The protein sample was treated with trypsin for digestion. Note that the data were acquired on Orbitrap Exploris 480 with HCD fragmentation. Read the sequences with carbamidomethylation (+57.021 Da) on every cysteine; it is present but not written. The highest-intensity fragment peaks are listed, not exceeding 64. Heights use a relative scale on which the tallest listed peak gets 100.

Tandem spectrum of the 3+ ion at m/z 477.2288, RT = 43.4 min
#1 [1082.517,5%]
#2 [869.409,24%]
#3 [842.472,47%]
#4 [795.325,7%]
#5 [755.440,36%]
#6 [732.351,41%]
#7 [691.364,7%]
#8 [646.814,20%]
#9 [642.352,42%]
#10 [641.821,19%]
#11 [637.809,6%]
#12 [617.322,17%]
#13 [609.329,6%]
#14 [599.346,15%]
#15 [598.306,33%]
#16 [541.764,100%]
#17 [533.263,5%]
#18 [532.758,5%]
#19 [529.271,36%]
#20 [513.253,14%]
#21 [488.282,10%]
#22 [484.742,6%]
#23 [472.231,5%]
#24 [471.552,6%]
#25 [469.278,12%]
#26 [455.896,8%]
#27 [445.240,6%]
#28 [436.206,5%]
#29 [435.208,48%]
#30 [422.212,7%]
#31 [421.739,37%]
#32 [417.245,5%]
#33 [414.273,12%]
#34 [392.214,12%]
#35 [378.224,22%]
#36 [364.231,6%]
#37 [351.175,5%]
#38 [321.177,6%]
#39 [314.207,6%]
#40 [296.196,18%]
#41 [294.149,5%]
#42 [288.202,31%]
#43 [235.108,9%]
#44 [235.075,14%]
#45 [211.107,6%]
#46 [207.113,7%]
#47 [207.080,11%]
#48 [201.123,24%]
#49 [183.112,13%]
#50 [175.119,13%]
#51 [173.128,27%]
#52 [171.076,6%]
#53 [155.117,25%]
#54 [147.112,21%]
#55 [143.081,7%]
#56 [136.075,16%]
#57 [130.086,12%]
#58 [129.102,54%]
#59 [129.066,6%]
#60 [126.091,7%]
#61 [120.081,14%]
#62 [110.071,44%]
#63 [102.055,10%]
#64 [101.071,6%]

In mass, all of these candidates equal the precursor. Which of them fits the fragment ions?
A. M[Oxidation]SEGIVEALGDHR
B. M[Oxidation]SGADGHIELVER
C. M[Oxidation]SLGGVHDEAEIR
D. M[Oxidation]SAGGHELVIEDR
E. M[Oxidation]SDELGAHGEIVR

Choice C (M[Oxidation]SLGGVHDEAEIR). b and y ions that find a matching peak: 4 for A, 4 for B, 15 for C, 4 for D and 4 for E.

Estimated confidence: almost certain
Explained peaks: y10^2 (541.764) | y7^2 (435.208) | imm. H (110.071) | y6 (732.351) | y11^2 (598.306) | y2 (288.202) | y7 (869.409) | y12^2 (641.821) | y5 (617.322) | b2 (235.075) | y9^2 (513.253) | y1 (175.119) | a2 (207.080) | y4 (488.282) | imm. E (102.055) | precursor-CH4SO^3 (455.896) | y8^2 (484.742) | precursor-NH3^3 (471.552) | b2-CH4SO (171.076) | y3 (417.245) | y10 (1082.517) | y10-H2O^2 iso1 (533.263) | y10-H2O^2 (532.758) | int(GGVH) (351.175)